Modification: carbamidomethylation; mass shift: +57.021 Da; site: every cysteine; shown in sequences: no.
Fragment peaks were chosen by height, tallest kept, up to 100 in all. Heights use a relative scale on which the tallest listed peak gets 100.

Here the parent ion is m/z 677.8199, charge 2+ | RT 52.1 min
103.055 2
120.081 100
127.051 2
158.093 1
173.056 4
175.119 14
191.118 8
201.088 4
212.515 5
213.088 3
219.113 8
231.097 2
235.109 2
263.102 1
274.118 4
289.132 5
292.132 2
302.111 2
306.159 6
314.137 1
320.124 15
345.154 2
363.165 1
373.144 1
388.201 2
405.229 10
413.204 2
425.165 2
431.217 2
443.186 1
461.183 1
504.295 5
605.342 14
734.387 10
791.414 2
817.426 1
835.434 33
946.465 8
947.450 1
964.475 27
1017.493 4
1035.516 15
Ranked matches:
  GDFAETETVVMR (confidence 0.99)
PTMs: none
Calculated monoisotopic mass: 1353.6235 Da
Error: +1.3 ppm
Matched intensity: 92%
Cleavages seen: 10 of 11
Order not fixed by the main ion series: G1-D2
Assigned peaks: 120.081 [immonium F], 158.093 [y1-NH3], 173.056 [b2], 175.119 [y1], 191.118 [internal FA-CO], 201.088 [internal AE], 213.088 [internal ET-H2O], 219.113 [internal FA], 231.097 [internal ET], 235.109 [internal DF-CO], 263.102 [internal DF], 289.132 [y2-NH3], 292.132 [a3], 302.111 [b3-H2O], 306.159 [y2], 320.124 [b3], 388.201 [y3-NH3], 405.229 [y3], 431.217 [internal TETV], 504.295 [y4], 605.342 [y5], 734.387 [y6], 817.426 [y7-H2O], 835.434 [y7], 946.465 [y8-H2O], 947.450 [y8-NH3], 964.475 [y8], 1017.493 [y9-H2O], 1035.516 [y9]

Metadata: The specimen is from Hyphomicrobium sp. MC8b. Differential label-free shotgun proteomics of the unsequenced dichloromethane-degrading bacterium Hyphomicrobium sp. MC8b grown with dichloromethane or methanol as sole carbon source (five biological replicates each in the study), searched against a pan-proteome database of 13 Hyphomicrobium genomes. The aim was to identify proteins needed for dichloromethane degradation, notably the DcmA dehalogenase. Sample details: strain: MC8b; material: cells; medium: mineral minimal medium; time: exponential phase; genome: PRJEB40967. Enzyme used for proteolysis: trypsin. Instrument for these spectra: Q Exactive HF.